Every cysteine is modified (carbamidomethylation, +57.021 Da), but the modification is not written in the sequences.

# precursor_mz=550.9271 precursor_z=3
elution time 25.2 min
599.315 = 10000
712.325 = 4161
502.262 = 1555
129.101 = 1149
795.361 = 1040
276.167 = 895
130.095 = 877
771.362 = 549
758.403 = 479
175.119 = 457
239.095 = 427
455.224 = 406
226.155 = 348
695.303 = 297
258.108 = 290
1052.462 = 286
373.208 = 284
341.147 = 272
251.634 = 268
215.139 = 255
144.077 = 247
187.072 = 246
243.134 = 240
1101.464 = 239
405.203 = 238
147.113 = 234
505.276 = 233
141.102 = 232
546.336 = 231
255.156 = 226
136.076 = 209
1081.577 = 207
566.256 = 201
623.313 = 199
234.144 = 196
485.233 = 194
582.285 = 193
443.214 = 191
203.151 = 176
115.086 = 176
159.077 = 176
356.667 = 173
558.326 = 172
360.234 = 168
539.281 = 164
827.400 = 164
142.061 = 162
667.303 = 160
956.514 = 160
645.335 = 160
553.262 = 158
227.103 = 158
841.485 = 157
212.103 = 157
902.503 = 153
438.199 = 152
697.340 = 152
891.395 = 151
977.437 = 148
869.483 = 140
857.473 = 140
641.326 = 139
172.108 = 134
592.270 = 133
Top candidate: AGEPKDNPAGDPPETR (secure)
Modifications: none
Cleavages seen: 7 of 15
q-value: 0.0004
Observed mass: 1649.759 Da
Residues the ladder does not order: A1-E3, P4-N7, P8-A9, G10-D11, P13-E14
Explained peaks:
y5 599.315
b7 712.325
y4 502.262
y2 276.167
y7 771.362
y1 175.119
internal-PKDN 455.224
internal-PK 226.155
b7-NH3 695.303
b3 258.108
b11 1052.462
internal-PAGD 341.147
y4 2+ 251.634
internal-GE 187.072
b12-H2O 2+ 566.256
internal-PKDNPA 623.313
y4-NH3 485.233
y5-NH3 582.285
internal-GE-CO 159.077
b7 2+ 356.667
internal-EP 227.103
internal-NP 212.103
internal-PAGDP 438.199
y13 2+ 697.340

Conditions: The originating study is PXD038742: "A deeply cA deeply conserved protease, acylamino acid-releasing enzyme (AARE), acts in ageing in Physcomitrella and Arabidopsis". Sample conditions: organism: Physcomitrella patens. Proteolysis was carried out with trypsin. The instrument was Q Exactive.